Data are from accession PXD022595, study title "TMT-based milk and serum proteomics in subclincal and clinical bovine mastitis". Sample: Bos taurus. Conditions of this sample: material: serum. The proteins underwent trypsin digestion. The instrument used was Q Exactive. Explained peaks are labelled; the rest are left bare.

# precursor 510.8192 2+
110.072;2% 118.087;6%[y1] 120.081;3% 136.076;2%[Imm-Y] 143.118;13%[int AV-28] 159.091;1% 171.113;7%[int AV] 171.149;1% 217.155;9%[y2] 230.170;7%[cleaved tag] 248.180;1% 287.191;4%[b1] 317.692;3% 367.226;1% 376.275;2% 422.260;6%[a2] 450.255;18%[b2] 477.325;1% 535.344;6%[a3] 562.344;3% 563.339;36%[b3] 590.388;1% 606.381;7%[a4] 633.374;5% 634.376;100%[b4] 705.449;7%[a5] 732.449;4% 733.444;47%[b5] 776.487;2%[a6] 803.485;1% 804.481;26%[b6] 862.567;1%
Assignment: [TMT6plex]-GYLAVAVV (confident)
Mods: a TMT 6/10/11-plex tag on the N-terminus
Elemental formula: C46[13C]4H82N9[15N]O12
Matched intensity: 91%
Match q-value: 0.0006
Measured neutral mass: 1019.624 Da
Termini: one end was not made by the enzyme
Stretches of unproven order: none